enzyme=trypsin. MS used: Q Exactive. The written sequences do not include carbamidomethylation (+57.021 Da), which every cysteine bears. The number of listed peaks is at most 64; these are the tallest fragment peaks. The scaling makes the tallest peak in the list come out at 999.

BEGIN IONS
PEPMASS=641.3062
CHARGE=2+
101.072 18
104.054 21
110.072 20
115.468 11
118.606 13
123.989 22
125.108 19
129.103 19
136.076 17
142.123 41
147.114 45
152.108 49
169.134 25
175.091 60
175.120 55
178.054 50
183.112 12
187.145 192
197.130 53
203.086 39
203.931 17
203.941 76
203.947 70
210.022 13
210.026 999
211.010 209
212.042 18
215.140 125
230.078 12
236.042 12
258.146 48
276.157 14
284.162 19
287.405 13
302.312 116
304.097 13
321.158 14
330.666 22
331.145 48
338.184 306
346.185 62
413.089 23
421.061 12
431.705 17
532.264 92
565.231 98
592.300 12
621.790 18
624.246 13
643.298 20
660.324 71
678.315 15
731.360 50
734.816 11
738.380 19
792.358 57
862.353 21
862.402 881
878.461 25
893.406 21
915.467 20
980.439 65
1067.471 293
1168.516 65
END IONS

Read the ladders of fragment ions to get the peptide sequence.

The precursor, m/z 641.3062 with charge state 2+, has neutral mass 1280.598 Da.

y ladder as read from the C-terminus, with water plus a proton (19.018) as the base:
y1 147.114: +128.096 = K
y2 276.157: +129.043 = E
y4 565.231: +289.074 = a gap that fits C(+57.02) + E (order open)
y5 678.315: +113.084 = L/I
y6 792.358: +114.043 = N
y7 893.406: +101.048 = T
y8 980.439: +87.033 = S
y9 1067.471: +87.032 = S
y10 1168.516: +101.045 = T
What is left from the last y ion to MH+: 113.09 = L/I

That gives LTSSTNL<289.074>EK; these steps do not settle the rest. L stands for leucine or isoleucine, which have the same mass.

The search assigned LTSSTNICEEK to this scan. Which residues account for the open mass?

C[+57.0215]E accounts for the 289.074 gap (calc. 289.073).
Its calculated mass is 1280.592 Da, and the precursor gives 1280.598.

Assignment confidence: 99%
Interpreted peaks:
147.114 y1 +K
276.157 y2 +E
565.231 y4 +CE
678.315 y5 +I
792.358 y6 +N
893.406 y7 +T
980.439 y8 +S
1067.471 y9 +S
1168.516 y10 +T
215.140 b2 +LT
129.103 y1-H2O
258.146 y2-H2O
331.145 y5-NH3++
197.130 b2-H2O
284.162 b3-H2O
187.145 a2